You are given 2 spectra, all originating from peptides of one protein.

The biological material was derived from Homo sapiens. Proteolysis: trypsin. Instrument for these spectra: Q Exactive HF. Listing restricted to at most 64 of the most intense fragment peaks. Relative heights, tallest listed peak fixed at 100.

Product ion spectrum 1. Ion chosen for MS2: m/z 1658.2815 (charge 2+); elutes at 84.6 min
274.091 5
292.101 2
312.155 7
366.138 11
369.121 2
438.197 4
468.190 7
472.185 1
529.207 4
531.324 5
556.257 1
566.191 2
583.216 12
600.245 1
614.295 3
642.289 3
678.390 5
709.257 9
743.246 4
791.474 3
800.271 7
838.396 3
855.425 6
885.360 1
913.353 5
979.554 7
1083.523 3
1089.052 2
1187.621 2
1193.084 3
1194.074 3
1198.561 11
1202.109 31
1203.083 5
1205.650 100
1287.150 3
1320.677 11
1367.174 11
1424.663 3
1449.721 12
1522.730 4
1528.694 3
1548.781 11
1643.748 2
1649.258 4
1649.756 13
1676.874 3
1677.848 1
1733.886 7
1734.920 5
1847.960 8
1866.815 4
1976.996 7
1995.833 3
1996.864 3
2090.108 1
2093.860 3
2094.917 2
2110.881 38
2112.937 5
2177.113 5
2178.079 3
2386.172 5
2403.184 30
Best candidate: C[Carbamidomethyl]Q[Ammonia-loss]PVDC[Carbamidomethyl]GIPESIENGKVEDPESTLFGSVIR - high
Fragment annotation: y5 at 531.324; y6 at 678.390; y7 at 791.474; y9 at 979.554; y11 at 1205.650; y12 at 1320.677; y13 at 1449.721; y14 at 1548.781; y15 at 1676.874; y16 at 1733.886; y17 at 1847.960; y18 at 1976.996; y20 at 2177.113; y20^2 at 1089.052; y22 at 2403.184; y22^2 at 1202.109; y24^2 at 1287.150; y25^2 at 1367.174; y26^2 at 1424.663; y28^2 at 1522.730; b3 at 369.121; b4 at 468.190; b5 at 583.216; b6 at 743.246; b7 at 800.271; b8 at 913.353; b17 at 1866.815; b19 at 2110.881; y11-H2O at 1187.621; y22-NH3 at 2386.172; y22-H2O^2 at 1193.084; b5-NH3 at 566.191; b19-NH3 at 2093.860; a8 at 885.360; parent-H2O^2 at 1649.258; parent-NH3^2 at 1649.756; PVD internal at 312.155; PVDC[Carbamidomethyl] internal at 472.185; PVDC[Carbamidomethyl]G internal at 529.207; PESIE internal at 556.257; PVDC[Carbamidomethyl]GI internal at 642.289

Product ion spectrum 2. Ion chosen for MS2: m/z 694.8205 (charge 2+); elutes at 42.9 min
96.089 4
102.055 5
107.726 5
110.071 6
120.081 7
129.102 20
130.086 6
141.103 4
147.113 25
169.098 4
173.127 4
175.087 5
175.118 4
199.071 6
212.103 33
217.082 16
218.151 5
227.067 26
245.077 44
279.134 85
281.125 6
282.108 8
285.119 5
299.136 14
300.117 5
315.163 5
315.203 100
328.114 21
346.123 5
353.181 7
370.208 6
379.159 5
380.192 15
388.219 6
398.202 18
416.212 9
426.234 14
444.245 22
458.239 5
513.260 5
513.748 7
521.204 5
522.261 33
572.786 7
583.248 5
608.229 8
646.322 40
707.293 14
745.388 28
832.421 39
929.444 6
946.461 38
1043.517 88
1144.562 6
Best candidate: EDTPNSVW[Oxidation]EPAK - high
Fragment annotation: y1 at 147.113; y2 at 218.151; y3 at 315.203; y4 at 444.245; y5 at 646.322; y6 at 745.388; y7 at 832.421; y8 at 946.461; y9 at 1043.517; y9^2 at 522.261; y10 at 1144.562; y10^2 at 572.786; b2 at 245.077; b3 at 346.123; y1-H2O at 129.102; y1-NH3 at 130.086; y4-H2O at 426.234; y8-NH3 at 929.444; y9-H2O^2 at 513.260; y9-NH3^2 at 513.748; b2-H2O at 227.067; b3-H2O at 328.114; a1 at 102.055; a2 at 217.082; PA-CO internal at 141.103; PA internal at 169.098; PN internal at 212.103; PNS-H2O internal at 281.125; PNS internal at 299.136; PNSV internal at 398.202

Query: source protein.
Complement C1s subcomponent (C1S, P09871).

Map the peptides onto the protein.
EDTPNSVWEPAK (297-308), CQPVDCGIPESIENGKVEDPESTLFGSVIR (354-383).

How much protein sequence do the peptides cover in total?
Of the 688 residues in the protein, the peptides cover 42, or 6%.